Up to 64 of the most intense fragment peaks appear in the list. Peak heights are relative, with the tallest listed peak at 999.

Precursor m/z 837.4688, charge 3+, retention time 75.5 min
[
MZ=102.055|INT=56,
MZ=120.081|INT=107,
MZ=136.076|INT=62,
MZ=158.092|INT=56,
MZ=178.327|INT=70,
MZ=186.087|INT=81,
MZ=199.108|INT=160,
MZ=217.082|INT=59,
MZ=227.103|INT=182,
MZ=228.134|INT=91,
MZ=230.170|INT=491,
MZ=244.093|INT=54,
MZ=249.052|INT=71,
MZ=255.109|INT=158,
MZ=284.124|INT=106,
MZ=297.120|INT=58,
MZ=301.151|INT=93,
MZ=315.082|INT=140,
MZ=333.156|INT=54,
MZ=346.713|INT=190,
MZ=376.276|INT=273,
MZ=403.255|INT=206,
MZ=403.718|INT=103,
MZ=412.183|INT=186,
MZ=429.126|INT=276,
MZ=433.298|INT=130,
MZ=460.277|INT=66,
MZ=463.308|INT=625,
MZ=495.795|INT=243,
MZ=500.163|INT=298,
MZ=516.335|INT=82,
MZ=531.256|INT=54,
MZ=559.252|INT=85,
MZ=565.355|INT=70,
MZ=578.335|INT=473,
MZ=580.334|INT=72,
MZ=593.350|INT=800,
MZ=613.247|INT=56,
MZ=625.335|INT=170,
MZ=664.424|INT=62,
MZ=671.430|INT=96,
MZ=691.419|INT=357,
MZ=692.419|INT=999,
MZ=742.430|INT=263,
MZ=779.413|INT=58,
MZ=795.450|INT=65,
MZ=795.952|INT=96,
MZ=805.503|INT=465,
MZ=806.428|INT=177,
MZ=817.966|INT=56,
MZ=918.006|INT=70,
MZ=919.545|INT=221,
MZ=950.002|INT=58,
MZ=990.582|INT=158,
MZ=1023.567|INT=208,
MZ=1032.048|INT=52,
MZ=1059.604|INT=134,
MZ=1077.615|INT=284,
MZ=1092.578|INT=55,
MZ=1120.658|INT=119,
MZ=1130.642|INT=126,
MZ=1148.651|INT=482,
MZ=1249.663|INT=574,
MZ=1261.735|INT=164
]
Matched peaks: y1 (376.276), y2 (463.308), y3 (578.335), y4 (691.419), y7 (1023.567), y9 (1249.663), y9++ (625.335), b2 (593.350), b3 (692.419), b3++ (346.713), b4 (805.503), b4++ (403.255), b5 (919.545), b5++ (460.277), b6 (990.582), b6++ (495.795), b7 (1077.615), b8 (1148.651), b9 (1261.735), b8-H2O (1130.642), a2 (565.355), a3 (664.424), a8 (1120.658), int(NA-CO) (158.092), int(NA) (186.087), int(PE-CO) (199.108), int(PE) (227.103), int(LN) (228.134), int(PEG) (284.124), int(GQF) (333.156), int(PEGQ) (412.183), int(PEGQF) (559.252), imm(E) (102.055), imm(F) (120.081), imm(Y) (136.076), whole tag (230.170)
Candidate sequences:
1. [TMT6plex]-YK[Lactyl]VLNASAIPEGQFIDSK[TMT6plex], probability 75%
Neutral mass: 2509.385 Da

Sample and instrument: Sample source (organism): Mus musculus. The study asks how the natural compound Corylin delays aging in mice, using proteome, phosphoproteome and lysine acetylome profiling of quadriceps, kidney and liver from male and female mice. Young, aged, and aged Corylin-treated mice are compared, with samples multiplexed by TMT 10-plex labeling alongside a pooled reference channel. These runs are the phosphoproteome part. Recorded for this sample: strain: C57BL/6J; material: quadriceps muscle; extract: TiO2 phosphopeptide enrichment (acetyl-lysine flow-through); sex: male; mixed groups: young, aged, aged + Corylin, pooled reference. The digesting enzyme was trypsin. Which instrument? Orbitrap Fusion Lumos.